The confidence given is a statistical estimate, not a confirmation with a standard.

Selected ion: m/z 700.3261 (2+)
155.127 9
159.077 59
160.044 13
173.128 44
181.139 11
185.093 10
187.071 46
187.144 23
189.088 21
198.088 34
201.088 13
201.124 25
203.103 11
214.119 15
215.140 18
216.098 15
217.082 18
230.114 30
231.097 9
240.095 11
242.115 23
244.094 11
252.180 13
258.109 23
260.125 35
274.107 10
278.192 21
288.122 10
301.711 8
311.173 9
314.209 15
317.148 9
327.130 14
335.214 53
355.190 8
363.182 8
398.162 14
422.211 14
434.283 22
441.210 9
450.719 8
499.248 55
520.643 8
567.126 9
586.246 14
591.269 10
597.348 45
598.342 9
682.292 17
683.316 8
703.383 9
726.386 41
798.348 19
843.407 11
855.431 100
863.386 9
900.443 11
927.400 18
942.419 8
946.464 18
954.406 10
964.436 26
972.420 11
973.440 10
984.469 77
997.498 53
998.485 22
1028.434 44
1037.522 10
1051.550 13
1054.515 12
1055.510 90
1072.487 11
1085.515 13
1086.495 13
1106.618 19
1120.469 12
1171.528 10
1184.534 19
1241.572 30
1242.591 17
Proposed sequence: GTGEAEEEYVGPR(+6.02) 99%
PTMs: a heavy SILAC label on R13; Chemical formula: C52[13C]6H88N16O24; Theoretical neutral mass: 1398.6359 Da; Intensity explained: 38%; Backbone bonds with an ion: 11 of 12; Precursor neutral mass: 1398.638 Da; Residues whose order the peaks leave open: G1-T2
Ions assigned: 181.139: y1 | 278.192: y2 | 335.214: y3 | 434.283: y4 | 597.348: y5 | 726.386: y6 | 855.431: y7 | 984.469: y8 | 1055.510: y9 | 1241.572: y11 | 159.077: b2 | 216.098: b3 | 355.190: y6-17^2 | 198.088: b3-18 | 327.130: b4-18 | 398.162: b5-18 | 258.109: GEA internal

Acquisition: Sample organism: Homo sapiens. SILAC HAP1 lysates (RIPA, 500 mM NaCl, sonication) pooled 1:1:1, acetone precipitated, trypsin digested; diGly antibody or TiO2 enrichment, SCX fractionation, StageTips; nanoLC C18 55 cm, DDA top15 HCD on Orbitrap. Sample conditions: strain: HAP1; material: cells; dose: 5 µM; time: 4 hours; extract: diGly (ubiquitin remnant) peptide enrichment. The digest was prepared with trypsin. Instrument and fragmentation method: Q Exactive Plus, HCD.